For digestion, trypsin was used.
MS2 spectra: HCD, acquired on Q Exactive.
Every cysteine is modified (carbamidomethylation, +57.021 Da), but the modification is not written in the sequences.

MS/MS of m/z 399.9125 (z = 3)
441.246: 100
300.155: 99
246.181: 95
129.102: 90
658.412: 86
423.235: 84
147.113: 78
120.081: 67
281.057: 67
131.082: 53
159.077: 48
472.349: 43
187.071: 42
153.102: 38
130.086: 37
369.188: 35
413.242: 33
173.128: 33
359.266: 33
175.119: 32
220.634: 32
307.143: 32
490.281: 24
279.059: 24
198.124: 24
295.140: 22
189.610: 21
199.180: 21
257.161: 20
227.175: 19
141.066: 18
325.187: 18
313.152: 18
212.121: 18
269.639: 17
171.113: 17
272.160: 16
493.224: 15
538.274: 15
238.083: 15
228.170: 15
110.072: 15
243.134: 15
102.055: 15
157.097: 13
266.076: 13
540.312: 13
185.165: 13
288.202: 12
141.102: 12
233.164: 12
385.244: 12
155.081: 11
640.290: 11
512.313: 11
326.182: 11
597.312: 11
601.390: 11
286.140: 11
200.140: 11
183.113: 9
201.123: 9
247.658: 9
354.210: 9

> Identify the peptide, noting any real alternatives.
KAGPSVGELIVK
Chance of being right: 99%

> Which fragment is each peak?
Imm-E: 102.06
b3-H2O^2+: 120.08
y1-H2O: 129.10
y1-NH3: 130.09
y1: 147.11
b2-NH3: 183.11
b2: 200.14
b5-H2O^2+: 212.12
y2-H2O: 228.17
y2: 246.18
b3: 257.16
VGE internal: 286.14
GEL internal: 300.16
AGPS internal: 313.15
b4: 354.21
y3: 359.27
GELI internal: 413.24
b5-H2O: 423.24
b5: 441.25
y4: 472.35
b6: 540.31
y5: 601.39
y6: 658.41

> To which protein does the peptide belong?
Histone H1 (P84408), residues 27 to 38; number of other genes with the same peptide: 3.

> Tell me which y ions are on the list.
y1, y2, y3, y4, y5 and y6.

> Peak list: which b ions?
b2, b3, b4, b5 and b6.